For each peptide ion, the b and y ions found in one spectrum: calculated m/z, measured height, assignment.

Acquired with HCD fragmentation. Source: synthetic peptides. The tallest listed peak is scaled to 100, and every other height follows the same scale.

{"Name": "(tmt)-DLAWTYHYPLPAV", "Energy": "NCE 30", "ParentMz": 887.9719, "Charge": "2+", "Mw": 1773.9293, "data": {"189.123": [3, "y2"], "286.176": [100, "y3"], "345.197": [7, "b1"], "399.260": [5, "y4"], "458.281": [5, "b2"], "496.313": [17, "y5"], "529.318": [12, "b3"], "558.787": [96, "b7^2+"], "640.319": [78, "b8^2+"], "659.376": [9, "y6"], "688.845": [25, "b9^2+"], "715.398": [13, "b4"], "745.388": [48, "b10^2+"], "793.914": [2, "b11^2+"], "816.445": [27, "b5"], "829.432": [8, "b12^2+"], "979.509": [55, "b6"], "1116.568": [41, "b7"], "1279.631": [21, "b8"], "1489.768": [5, "b10"]}}

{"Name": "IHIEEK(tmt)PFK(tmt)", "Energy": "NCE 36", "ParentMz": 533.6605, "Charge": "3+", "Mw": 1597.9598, "data": {"251.150": [59, "b2"], "364.234": [10, "b3"], "376.276": [19, "y1"], "489.331": [17, "y4^2+"], "490.292": [5, "b6^2+"], "493.277": [3, "b4"], "523.344": [4, "y2"], "553.852": [16, "y5^2+"], "618.374": [64, "y6^2+"], "620.397": [37, "y3"], "674.916": [100, "y7^2+"], "743.445": [4, "y8^2+"]}}

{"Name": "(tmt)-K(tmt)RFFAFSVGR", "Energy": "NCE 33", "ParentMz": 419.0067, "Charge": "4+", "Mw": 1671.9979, "data": {"175.119": [5, "y1"], "232.140": [4, "y2"], "248.515": [1, "b2^3+"], "331.209": [4, "y3"], "346.560": [1, "b4^3+"], "370.239": [3, "b5^3+"], "418.241": [13, "y4"], "419.262": [100, "b6^3+"], "448.273": [4, "b7^3+"], "500.303": [2, "b9^3+"], "519.337": [1, "b4^2+"], "554.855": [2, "b5^2+"], "565.309": [5, "y5"], "628.389": [2, "b6^2+"], "636.346": [2, "y6"], "671.905": [3, "b7^2+"]}}